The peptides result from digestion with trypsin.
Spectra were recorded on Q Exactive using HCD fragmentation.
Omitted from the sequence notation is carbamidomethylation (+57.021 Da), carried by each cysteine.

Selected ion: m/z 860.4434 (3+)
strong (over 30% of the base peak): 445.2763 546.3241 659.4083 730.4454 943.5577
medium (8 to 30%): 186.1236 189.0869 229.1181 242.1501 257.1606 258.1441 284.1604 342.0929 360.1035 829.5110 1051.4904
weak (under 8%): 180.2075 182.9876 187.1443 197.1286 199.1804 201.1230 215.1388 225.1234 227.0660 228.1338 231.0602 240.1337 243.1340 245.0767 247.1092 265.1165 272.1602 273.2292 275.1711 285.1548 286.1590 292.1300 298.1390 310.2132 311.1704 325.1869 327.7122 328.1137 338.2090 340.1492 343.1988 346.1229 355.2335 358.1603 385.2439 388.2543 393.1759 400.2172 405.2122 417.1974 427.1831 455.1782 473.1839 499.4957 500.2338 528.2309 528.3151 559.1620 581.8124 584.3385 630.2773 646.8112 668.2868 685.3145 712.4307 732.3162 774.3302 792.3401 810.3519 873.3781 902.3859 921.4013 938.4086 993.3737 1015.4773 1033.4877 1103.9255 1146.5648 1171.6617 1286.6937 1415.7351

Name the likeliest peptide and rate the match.
STLDETYQLIEDDINVALTGLQK (0.99)

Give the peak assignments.
730.4454: y7; 943.5577: y9; 546.3241: y5; 659.4083: y6; 445.2763: y4; 829.5110: y8; 1051.4904: b9; 258.1441: y2-17; 284.1604: b3-18; 189.0869: b2; 257.1606: y2-18; 342.0929: int EDD-18; 360.1035: int EDD; 229.1181: int LD; 242.1501: int QL; 228.1338: int IN; 201.1230: int LD-28; 1286.6937: y12; 388.2543: y3; 1171.6617: y11; 1033.4877: b9-18; 328.1137: int DET-18; 275.1711: y2; 938.4086: b8; 810.3519: b7; 528.3151: y5-18; 405.2122: int YQL; 292.1300: int YQ; 393.1759: int TYQ; 792.3401: b7-18; 243.1340: int IE; 245.0767: int DE; 358.1603: int LDE; 400.2172: int TGLQ; 215.1388: int TL; 227.0660: int DE-18; 1146.5648: b10-18; 1415.7351: y13; 417.1974: b4; 346.1229: int DET; 343.1988: int ALTG; 528.2309: b5-18; 473.1839: int IEDD; 385.2439: int VALT; 272.1602: int LTG; 355.2335: int QLI; 187.1443: int TL-28; 712.4307: y7-18; 225.1234: int IE-18; 197.1286: int TL-18; 285.1548: int NVA; 340.1492: int LDE-18; 265.1165: int TY; 231.0602: int DD; 247.1092: int TY-18

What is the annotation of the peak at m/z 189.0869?
m/z 189.0869, ion b2, the first 2 residues (ST), charge 1+.